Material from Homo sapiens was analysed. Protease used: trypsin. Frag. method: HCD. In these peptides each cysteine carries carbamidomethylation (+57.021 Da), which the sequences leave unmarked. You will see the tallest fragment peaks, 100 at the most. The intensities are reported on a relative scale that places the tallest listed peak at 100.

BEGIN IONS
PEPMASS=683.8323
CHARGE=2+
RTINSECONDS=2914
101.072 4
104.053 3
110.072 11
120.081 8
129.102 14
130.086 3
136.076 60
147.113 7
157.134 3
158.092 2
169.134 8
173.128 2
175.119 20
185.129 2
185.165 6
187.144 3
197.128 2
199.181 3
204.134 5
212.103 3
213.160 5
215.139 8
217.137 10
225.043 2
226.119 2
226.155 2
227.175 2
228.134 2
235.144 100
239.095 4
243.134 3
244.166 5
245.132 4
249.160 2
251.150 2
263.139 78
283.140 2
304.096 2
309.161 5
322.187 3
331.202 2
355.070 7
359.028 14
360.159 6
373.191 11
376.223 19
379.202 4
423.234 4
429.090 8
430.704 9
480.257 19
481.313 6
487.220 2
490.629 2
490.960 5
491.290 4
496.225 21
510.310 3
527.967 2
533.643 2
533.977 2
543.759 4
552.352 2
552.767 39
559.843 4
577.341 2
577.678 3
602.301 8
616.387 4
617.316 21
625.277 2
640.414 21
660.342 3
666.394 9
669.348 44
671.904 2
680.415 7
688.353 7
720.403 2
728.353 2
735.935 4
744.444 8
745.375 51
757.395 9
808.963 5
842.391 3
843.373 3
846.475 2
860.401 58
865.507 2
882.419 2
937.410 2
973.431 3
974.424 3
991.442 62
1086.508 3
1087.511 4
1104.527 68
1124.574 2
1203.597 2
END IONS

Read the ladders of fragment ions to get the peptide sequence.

The precursor has m/z 683.8323 and charge 2+, which gives a neutral mass of 1365.650 Da.

y series, C-terminal residue first, counted from water plus a proton (19.018):
y1 175.119: +156.101 = R
y2 322.187: +147.068 = F
y3 423.234: +101.047 = T
y4 480.257: +57.023 = G
y5 617.316: +137.059 = H
y6 688.353: +71.037 = A
y7 745.375: +57.022 = G
y8 860.401: +115.026 = D
y9 991.442: +131.041 = M
y10 1104.527: +113.085 = L/I
y11 1203.597: +99.070 = V
Going from the last y ion to the whole peptide (MH+): 163.06 = Y

From a start of one proton (1.007), the b ions read from the N-terminal end:
b2 263.139: +262.132 = a gap (could be V + Y, in either order)
b3 376.223: +113.084 = L/I

The peptide comes out as YVLMDGAHGTFR, calculated mass 1365.650 Da. The masses do not tell L from I, so that choice is not read from the ladders.

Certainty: 0.99
Marked peaks: 104.05 is imm. M; 110.07 is imm. H; 120.08 is imm. F; 136.08 is imm. Y; 158.09 is y1-NH3; 175.12 is y1; 185.17 is int VL-CO; 213.16 is int VL; 235.14 is a2; 245.13 is b2-H2O; 263.14 is b2; 304.10 is int MDG; 322.19 is y2; 360.16 is int LMD; 373.19 is y7²⁺; 376.22 is b3; 423.23 is y3; 430.70 is y8²⁺; 480.26 is y4; 487.22 is y9-H2O²⁺; 496.23 is y9²⁺; 543.76 is y10-H2O²⁺; 552.77 is y10²⁺; 602.30 is y11²⁺; 617.32 is y5; 688.35 is y6; 728.35 is y7-NH3; 745.38 is y7; 842.39 is y8-H2O; 843.37 is y8-NH3; 860.40 is y8; 973.43 is y9-H2O; 974.42 is y9-NH3; 991.44 is y9; 1086.51 is y10-H2O; 1087.51 is y10-H2O M+1; 1104.53 is y10; 1203.60 is y11